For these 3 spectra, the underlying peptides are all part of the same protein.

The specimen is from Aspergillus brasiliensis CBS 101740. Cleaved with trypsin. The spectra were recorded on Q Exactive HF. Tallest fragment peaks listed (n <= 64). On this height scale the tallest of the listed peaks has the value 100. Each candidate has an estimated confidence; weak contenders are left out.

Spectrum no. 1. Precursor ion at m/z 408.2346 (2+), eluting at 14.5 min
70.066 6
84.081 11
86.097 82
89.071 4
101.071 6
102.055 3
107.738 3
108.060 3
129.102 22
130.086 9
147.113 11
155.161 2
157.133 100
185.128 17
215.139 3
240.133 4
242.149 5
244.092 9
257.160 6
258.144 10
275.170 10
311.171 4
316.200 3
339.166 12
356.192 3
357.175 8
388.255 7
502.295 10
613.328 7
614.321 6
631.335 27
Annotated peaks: y1 (147.113) | y2 (275.170) | y3 (388.255) | y4 (502.295) | y5 (631.335) | b2 (185.128) | y1-H2O (129.102) | y1-NH3 (130.086) | y2-H2O (257.160) | y2-NH3 (258.144) | y5-H2O (613.328) | y5-NH3 (614.321) | a2 (157.133) | internal LQ (242.149) | internal EN (244.092) | internal LEN-H2O (339.166) | internal NLQ (356.192) | internal LEN (357.175) | immonium K-NH3 (84.081) | immonium L/I (86.097) | immonium Q (101.071) | immonium E (102.055)
Candidate: ALENLQK
Certainty: secure
Runners-up: -

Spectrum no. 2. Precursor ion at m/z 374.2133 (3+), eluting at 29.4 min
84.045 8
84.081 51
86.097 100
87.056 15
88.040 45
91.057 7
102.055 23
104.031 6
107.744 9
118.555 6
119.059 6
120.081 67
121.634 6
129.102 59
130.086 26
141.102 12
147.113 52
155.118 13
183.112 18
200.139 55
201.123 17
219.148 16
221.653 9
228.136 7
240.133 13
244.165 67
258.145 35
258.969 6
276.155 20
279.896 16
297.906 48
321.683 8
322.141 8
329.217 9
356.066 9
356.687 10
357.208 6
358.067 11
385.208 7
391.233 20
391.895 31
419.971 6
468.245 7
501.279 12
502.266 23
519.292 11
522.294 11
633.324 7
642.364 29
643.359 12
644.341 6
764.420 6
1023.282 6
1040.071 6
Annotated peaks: y1 (147.113) | y2 (276.155) | y4 (522.294) | y6 (764.420) | b3 (357.208) | y1-H2O (129.102) | y1-NH3 (130.086) | y2-H2O (258.145) | y5-H2O (633.324) | a3 (329.217) | immonium E-H2O (84.045) | immonium K-NH3 (84.081) | immonium L/I (86.097) | immonium D (88.040) | immonium E (102.055) | immonium F (120.081)
Candidate: IKDIEFVEK
Certainty: probable
Runners-up: -

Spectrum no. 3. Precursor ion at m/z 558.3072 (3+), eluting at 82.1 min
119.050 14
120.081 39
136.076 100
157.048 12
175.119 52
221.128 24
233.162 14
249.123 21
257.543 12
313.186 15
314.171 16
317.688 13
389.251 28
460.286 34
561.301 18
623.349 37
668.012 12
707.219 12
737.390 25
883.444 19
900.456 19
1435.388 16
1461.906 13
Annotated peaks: y1 (175.119) | y3 (389.251) | y4 (460.286) | y5 (623.349) | y6 (737.390) | y7 (900.456) | b2 (249.123) | b5 (561.301) | a2 (221.128) | internal IQA (313.186) | immonium F (120.081) | immonium Y (136.076)
Candidate: TFIQAIVYNYATLR
Certainty: secure
Runners-up: -

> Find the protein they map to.
Obg-like ATPase 1 (ASPBRDRAFT_122179, A0A1L9UQP3).

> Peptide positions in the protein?
IKDIEFVEK (153-161), ALENLQK (162-168), TFIQAIVYNYATLR (343-356).

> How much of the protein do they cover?
In residues: 30 of 579, or 5%.